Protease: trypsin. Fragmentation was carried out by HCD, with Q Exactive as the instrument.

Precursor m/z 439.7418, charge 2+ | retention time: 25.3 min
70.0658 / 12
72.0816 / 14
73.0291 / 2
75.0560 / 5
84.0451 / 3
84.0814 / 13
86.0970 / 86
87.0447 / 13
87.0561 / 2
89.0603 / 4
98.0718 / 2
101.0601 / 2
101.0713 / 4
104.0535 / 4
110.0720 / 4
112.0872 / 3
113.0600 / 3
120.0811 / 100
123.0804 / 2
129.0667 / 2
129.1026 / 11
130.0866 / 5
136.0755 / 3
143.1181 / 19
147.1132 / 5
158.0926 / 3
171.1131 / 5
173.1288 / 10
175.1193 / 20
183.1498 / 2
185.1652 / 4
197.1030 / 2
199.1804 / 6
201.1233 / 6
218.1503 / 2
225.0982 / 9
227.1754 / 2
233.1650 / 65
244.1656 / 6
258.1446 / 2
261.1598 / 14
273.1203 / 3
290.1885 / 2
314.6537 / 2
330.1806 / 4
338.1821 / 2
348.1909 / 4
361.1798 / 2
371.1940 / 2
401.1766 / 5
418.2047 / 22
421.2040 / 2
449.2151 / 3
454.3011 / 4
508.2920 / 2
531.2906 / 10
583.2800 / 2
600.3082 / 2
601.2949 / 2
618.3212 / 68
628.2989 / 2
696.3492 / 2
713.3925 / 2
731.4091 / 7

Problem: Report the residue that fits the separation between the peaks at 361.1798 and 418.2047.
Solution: The observed gap, 57.0249, agrees with the residue mass of glycine (G), 57.0215.

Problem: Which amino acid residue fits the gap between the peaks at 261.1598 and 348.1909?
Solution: The residue mass of serine (S) is 87.0320, which matches the gap of 87.0311.

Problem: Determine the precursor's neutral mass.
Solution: The neutral mass is 877.469 Da, from (m/z − 1.00728) × 2.

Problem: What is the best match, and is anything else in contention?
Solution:
1) FLSLGADR (confidence 99%)

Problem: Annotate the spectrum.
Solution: immonium L/I (86.0970), internal-GA-CO (101.0713), immonium R-NH3 (112.0872), immonium F (120.0811), internal-GA (129.0667), internal-LG-CO (143.1181), y1-NH3 (158.0926), internal-LG (171.1131), internal-LS-CO (173.1288), y1 (175.1193), internal-LS (201.1233), a2 (233.1650), internal-SLG (258.1446), b2 (261.1598), y2-NH3 (273.1203), b3-H2O (330.1806), b3 (348.1909), y3 (361.1798), y4-NH3 (401.1766), y4 (418.2047), y5 (531.2906), y6-H2O (600.3082), y6-NH3 (601.2949), y6 (618.3212), y7-H2O (713.3925), y7 (731.4091)

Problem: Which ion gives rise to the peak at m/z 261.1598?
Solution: m/z 261.1598 is assigned as b2, that is, the first 2 residues (FL), charge 1+.

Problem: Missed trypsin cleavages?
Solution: Zero.

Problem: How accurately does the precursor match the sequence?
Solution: Calculated m/z: 439.7402; error: +3.7 ppm.